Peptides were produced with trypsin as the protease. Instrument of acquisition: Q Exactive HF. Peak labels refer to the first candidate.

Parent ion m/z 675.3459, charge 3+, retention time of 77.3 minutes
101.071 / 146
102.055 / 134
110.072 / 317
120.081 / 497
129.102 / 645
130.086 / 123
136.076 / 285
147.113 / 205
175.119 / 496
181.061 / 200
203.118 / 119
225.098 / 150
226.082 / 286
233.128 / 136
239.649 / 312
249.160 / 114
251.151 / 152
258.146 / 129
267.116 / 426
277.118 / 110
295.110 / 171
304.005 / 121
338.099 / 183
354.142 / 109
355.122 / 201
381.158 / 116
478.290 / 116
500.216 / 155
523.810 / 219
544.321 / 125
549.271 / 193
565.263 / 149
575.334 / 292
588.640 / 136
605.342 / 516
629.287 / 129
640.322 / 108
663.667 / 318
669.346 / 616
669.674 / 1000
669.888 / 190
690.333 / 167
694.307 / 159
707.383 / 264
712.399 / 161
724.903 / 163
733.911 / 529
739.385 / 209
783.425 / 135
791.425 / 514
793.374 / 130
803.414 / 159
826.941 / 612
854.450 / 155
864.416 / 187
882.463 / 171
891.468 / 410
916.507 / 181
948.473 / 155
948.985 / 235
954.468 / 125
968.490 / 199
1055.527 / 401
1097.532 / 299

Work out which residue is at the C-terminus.
Arginine, i.e. R.

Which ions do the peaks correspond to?
* 669.67 = precursor-NH3³⁺
* 669.35 = precursor-H2O³⁺
* 826.94 = y13²⁺
* 733.91 = y11²⁺
* 605.34 = y9²⁺
* 791.43 = y12²⁺
* 120.08 = Imm-F
* 175.12 = y1
* 891.47 = y14²⁺
* 239.65 = y3²⁺
* 226.08 = b2-NH3
* 136.08 = Imm-Y
* 523.81 = y8²⁺
* 355.12 = b3-NH3
* 916.51 = y7-NH3
* 882.46 = y14-H2O²⁺
* 690.33 = y5-NH3
* 724.90 = y11-H2O²⁺
* 803.41 = y6-NH3
* 225.10 = b2-H2O
* 101.07 = a1
* 102.06 = Imm-E
* 258.15 = EK internal
* 478.29 = y3
* 354.14 = b3-H2O

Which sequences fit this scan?
1) QNEADEKYIIINDFRR	99%

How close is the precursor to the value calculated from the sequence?
The expected m/z is 675.3447, making the error +1.8 ppm.

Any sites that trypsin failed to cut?
The number of missed sites is 2: after K7 and R15.